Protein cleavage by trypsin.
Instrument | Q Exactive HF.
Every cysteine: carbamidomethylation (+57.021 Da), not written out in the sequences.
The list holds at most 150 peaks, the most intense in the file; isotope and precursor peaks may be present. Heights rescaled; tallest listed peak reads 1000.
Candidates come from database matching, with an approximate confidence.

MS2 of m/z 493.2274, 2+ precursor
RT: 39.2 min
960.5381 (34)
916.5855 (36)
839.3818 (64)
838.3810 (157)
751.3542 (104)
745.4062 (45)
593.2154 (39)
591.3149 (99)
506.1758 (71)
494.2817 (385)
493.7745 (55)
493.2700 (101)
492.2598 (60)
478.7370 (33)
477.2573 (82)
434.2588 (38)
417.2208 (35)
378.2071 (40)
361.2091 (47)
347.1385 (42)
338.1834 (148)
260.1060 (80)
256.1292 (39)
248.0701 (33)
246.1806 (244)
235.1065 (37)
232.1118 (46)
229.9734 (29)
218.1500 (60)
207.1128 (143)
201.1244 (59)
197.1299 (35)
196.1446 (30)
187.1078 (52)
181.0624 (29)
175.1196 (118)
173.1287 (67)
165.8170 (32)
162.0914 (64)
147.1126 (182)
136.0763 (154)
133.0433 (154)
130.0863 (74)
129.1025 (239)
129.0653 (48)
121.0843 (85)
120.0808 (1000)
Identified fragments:
120.0808	imm(F)
121.0843	imm(F) iso1
129.1025	y_1-H2O
130.0863	y_1-NH3
133.0433	imm(C(cam))
147.1126	y_1
207.1128	a_2
232.1118	CV-CO internal
235.1065	b_2
246.1806	y_2
248.0701	SC internal
260.1060	CV internal
347.1385	SCV internal
361.2091	y_3
506.1758	CVMD internal
591.3149	y_5
751.3542	y_6
838.3810	y_7
839.3818	y_7 iso1
Ranked matches:
1. FSCVMDVK: confident
Modified residues: only the fixed ones; Calculated monoisotopic mass: 984.4409 Da; Bond coverage: 6 of 7; Neutral mass: 984.440 Da; Residues whose order the peaks leave open: V4-M5